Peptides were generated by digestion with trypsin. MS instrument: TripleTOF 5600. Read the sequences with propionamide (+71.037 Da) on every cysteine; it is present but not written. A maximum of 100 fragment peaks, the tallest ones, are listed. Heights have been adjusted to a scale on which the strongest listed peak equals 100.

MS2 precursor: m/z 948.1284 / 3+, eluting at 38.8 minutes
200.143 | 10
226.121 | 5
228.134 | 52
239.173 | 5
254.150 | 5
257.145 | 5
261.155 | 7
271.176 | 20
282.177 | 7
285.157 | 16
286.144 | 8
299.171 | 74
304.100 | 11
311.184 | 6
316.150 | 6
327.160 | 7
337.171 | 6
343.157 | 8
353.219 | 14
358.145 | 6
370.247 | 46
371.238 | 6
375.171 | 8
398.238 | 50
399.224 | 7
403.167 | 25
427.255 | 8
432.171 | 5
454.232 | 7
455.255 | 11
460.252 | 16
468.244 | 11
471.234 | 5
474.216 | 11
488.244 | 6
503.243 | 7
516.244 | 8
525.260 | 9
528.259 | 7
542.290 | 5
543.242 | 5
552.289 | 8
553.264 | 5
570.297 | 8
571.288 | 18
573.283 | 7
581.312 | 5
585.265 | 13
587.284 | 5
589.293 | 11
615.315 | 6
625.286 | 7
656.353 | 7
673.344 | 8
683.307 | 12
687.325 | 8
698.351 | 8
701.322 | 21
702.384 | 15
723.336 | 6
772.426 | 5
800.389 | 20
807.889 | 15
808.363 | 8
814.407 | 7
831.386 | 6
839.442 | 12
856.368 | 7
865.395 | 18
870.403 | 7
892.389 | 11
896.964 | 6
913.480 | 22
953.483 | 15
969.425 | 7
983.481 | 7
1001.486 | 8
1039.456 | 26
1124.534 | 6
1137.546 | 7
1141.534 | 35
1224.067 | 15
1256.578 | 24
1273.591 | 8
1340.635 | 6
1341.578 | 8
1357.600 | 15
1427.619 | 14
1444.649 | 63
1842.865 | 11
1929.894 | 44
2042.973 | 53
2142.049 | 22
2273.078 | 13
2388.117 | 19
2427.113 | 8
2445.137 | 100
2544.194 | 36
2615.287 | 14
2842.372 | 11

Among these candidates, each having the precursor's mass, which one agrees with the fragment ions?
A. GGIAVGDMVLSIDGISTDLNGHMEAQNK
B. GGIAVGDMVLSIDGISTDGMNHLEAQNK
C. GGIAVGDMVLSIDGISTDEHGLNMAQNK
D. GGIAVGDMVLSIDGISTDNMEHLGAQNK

GGIAVGDMVLSIDGISTDGMNHLEAQNK, choice B. Matched b and y ions stand at 26 for A, 29 for B, 25 for C and 25 for D.

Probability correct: 0.99
Fragment matches: b3 at 228.13, y2 at 261.16, a4 at 271.18, y5-H2O^2+ at 286.14, b4 at 299.17, int. SID at 316.15, a5 at 370.25, b5 at 398.24, int. IDGI at 399.22, int. VGDM at 403.17, b6 at 455.26, y4 at 460.25, y8-H2O^2+ at 468.24, a7 at 542.29, b7 at 570.30, y5-H2O at 571.29, y5 at 589.29, b8-H2O at 683.31, b8 at 701.32, y6 at 702.38, b9 at 800.39, y15^2+ at 807.89, y7 at 839.44, y16^2+ at 865.40, b10 at 913.48, y8 at 953.48, y10-NH3 at 1124.53, y10 at 1141.53, y11 at 1256.58, y12 at 1357.60, y13-NH3 at 1427.62, y13 at 1444.65, y17 at 1842.87, y18 at 1929.89, y19 at 2042.97, y20 at 2142.05, y21 at 2273.08, y22 at 2388.12, y23-H2O at 2427.11, y23 at 2445.14, y24 at 2544.19, y25 at 2615.29, precursor at 2842.37